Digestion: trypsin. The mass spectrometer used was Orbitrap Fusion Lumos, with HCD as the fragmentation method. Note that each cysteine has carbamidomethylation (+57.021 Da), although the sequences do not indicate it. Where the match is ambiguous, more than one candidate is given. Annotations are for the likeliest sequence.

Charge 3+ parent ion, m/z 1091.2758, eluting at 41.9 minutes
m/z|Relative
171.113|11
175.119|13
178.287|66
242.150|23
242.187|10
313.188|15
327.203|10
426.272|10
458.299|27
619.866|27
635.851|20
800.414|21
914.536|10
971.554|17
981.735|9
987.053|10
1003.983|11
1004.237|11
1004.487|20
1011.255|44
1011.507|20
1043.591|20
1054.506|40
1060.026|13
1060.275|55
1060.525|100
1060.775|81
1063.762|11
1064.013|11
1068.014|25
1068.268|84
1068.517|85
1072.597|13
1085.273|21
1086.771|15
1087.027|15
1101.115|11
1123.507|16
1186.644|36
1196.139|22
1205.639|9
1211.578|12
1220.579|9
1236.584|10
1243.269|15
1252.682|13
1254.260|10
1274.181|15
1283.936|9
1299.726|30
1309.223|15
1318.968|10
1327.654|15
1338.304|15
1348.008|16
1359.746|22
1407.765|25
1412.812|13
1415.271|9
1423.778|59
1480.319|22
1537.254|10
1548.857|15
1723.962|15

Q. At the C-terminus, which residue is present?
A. Lysine, symbol K.

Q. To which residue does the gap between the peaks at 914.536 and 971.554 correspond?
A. Difference 57.018, in line with glycine (G) (residue mass 57.021).

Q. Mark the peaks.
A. [(458.299, "y4"), (914.536, "y10"), (971.554, "y11 +G"), (1072.597, "y12 +T"), (1186.644, "y13 +N"), (1299.726, "y14 +I"), (1412.812, "y15 +I"), (1723.962, "y18 +PDV"), (1196.139, "y23++"), (1252.682, "y24++ +L"), (1309.223, "y25++ +L"), (1359.746, "y26++ +T"), (1423.778, "y28++ +GA"), (1480.319, "y29++ +L"), (171.113, "b2 +VA"), (242.150, "b3 +A"), (313.188, "b4 +A"), (426.272, "b5 +L"), (1548.857, "b15"), (987.053, "b19++"), (1043.591, "b20++ +I"), (1407.765, "b29++"), (242.187, "y2-H2O"), (1415.271, "y28-NH3++"), (1085.273, "precursor-H2O+++"), (327.203, "AAAL internal")]

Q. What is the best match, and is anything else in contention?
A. VAAALGATLLLEHCKPDVIINTGSAGGLAPTLK - 0.99